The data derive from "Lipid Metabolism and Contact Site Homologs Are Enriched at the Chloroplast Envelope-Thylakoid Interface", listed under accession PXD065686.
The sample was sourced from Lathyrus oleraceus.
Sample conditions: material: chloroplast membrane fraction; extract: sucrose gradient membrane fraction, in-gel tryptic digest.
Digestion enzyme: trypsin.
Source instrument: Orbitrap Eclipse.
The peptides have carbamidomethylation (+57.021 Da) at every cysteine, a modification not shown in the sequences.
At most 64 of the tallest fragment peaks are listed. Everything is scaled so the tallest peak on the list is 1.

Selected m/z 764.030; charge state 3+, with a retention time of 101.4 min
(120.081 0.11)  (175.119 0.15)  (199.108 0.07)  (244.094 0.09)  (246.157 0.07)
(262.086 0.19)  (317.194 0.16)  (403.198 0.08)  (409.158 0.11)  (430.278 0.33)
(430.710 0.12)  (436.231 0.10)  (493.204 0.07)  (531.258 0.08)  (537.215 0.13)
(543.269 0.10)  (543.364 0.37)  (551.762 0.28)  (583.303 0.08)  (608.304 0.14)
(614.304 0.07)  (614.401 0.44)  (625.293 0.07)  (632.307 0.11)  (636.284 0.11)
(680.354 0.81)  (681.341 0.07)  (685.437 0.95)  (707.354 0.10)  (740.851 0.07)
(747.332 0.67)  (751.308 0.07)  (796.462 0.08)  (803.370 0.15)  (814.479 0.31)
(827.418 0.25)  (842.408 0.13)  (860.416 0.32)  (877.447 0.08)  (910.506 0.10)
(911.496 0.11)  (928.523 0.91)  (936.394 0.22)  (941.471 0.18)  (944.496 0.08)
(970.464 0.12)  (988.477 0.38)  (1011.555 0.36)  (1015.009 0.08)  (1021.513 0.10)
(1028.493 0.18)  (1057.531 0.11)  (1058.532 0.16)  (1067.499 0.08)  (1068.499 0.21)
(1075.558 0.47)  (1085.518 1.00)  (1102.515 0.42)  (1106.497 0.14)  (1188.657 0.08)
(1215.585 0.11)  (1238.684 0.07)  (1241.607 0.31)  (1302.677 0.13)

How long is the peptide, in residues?
Its length is 20 residues.

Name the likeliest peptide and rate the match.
{"NM[Oxidation]FQVDQGLGVGSNFPFFNR": "almost certain"}

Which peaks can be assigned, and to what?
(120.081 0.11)[immonium F]  (175.119 0.15)[y1]  (199.108 0.07)[unknown]  (244.094 0.09)[unknown]  (246.157 0.07)[unknown]
(262.086 0.19)[b2]  (317.194 0.16)[unknown]  (403.198 0.08)[unknown]  (409.158 0.11)[b3]  (430.278 0.33)[unknown]
(430.710 0.12)[unknown]  (436.231 0.10)[y3]  (493.204 0.07)[unknown]  (531.258 0.08)[unknown]  (537.215 0.13)[b4]
(543.269 0.10)[y9(2+)]  (543.364 0.37)[unknown]  (551.762 0.28)[unknown]  (583.303 0.08)[y4]  (608.304 0.14)[unknown]
(614.304 0.07)[unknown]  (614.401 0.44)[unknown]  (625.293 0.07)[unknown]  (632.307 0.11)[unknown]  (636.284 0.11)[b5]
(680.354 0.81)[y5]  (681.341 0.07)[unknown]  (685.437 0.95)[unknown]  (707.354 0.10)[unknown]  (740.851 0.07)[unknown]
(747.332 0.67)[unknown]  (751.308 0.07)[b6]  (796.462 0.08)[unknown]  (803.370 0.15)[unknown]  (814.479 0.31)[unknown]
(827.418 0.25)[y6]  (842.408 0.13)[unknown]  (860.416 0.32)[unknown]  (877.447 0.08)[y16(2+)]  (910.506 0.10)[unknown]
(911.496 0.11)[unknown]  (928.523 0.91)[unknown]  (936.394 0.22)[b8]  (941.471 0.18)[y7]  (944.496 0.08)[unknown]
(970.464 0.12)[unknown]  (988.477 0.38)[unknown]  (1011.555 0.36)[unknown]  (1015.009 0.08)[y18(2+)]  (1021.513 0.10)[unknown]
(1028.493 0.18)[y8]  (1057.531 0.11)[unknown]  (1058.532 0.16)[unknown]  (1067.499 0.08)[y9-18]  (1068.499 0.21)[y9-17]
(1075.558 0.47)[unknown]  (1085.518 1.00)[y9]  (1102.515 0.42)[unknown]  (1106.497 0.14)[b10]  (1188.657 0.08)[unknown]
(1215.585 0.11)[unknown]  (1238.684 0.07)[unknown]  (1241.607 0.31)[y11]  (1302.677 0.13)[unknown]

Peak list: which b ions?
b2, b3, b4, b5, b6, b8 and b10.

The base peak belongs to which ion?
The ion y9 accounts for m/z 1085.518: the last 9 residues (GSNFPFFNR), charge 1+.

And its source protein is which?
Protein TOC75, chloroplastic (TOC75, Q43715, Pisum sativum), residues 642 to 661; the same sequence is also encoded elsewhere (other genes: 1).